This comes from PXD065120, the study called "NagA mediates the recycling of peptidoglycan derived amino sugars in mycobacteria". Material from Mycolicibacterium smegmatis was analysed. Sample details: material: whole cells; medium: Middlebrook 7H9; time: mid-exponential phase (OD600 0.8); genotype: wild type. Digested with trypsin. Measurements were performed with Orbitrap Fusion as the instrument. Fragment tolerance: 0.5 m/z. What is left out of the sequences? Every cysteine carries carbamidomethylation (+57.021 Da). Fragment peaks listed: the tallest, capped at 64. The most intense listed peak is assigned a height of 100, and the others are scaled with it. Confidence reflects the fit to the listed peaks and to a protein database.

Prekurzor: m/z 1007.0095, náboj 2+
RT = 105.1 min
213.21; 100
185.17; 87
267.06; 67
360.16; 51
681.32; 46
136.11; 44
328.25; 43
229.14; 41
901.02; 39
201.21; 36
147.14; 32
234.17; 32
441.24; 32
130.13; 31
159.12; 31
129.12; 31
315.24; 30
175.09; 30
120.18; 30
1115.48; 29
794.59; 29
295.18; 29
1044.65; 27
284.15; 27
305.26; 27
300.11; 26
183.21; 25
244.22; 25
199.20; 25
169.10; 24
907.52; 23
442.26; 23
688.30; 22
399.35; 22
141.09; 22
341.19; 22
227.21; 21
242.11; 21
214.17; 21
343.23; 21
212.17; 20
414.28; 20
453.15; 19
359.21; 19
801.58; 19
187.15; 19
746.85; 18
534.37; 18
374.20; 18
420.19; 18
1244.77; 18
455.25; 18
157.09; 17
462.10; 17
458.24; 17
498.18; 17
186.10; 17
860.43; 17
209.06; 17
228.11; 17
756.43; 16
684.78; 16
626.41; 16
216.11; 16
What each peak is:
ion	m/z
y1	147.14
y2	234.17
y3	305.26
y4	420.19
y5	534.37
y6	681.32
y7	794.59
y8	907.52
y9	1044.65
y10	1115.48
y11	1244.77
y15++	901.02
b2	213.21
b3	360.16
y1-H2O	129.12
y2-H2O	216.11
a2	185.17
a5	626.41
immonium F	120.18
Match: LVFFFDEAHLLFNDASK, probability 99%
Modified residues: none; Chemical formula: C97H137N21O26; Monoisotopic mass: 2012.0044 Da; Precursor error: +0.0 ppm; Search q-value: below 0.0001; Order not fixed by the main ion series: L1-V2, F4-D6